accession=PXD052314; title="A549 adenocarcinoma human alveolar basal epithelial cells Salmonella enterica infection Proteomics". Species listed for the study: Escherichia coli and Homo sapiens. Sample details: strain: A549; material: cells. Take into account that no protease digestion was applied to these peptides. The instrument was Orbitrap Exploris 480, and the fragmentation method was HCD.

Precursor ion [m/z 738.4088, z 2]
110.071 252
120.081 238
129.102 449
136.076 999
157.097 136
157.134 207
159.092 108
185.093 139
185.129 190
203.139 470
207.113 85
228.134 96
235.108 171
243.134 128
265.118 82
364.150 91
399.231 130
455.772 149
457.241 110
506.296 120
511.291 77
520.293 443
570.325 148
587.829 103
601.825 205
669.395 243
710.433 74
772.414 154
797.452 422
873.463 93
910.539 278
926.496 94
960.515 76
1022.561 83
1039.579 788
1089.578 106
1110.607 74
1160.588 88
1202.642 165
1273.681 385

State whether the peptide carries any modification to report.
None to report.

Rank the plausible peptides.
SPSGKLVQIEYALA
Probability correct: 99%
Alternative assignments: none close

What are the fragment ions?
- 136.076: imm(Y)
- 1039.579: b10
- 203.139: y2
- 520.293: b10^2
- 797.452: b8
- 1273.681: b12
- 910.539: b9
- 669.395: b7
- 601.825: b11^2
- 185.129: y2-18
- 235.108: internal YA
- 1202.642: b11
- 455.772: b9^2
- 570.325: b6
- 185.093: b2
- 157.097: a2
- 399.231: b8^2
- 243.134: internal IE
- 457.241: b5
- 228.134: internal VQ
- 364.150: internal EYA
- 207.113: internal YA-28
- 1022.561: b10-17
- 511.291: b10-18^2

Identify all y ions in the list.
y2.

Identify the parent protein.
Proteasome subunit alpha type-2 (PSMA2, P25787, Homo sapiens), residues 14 to 27.

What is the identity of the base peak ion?
m/z 136.076, ion imm(Y), the immonium ion of tyrosine.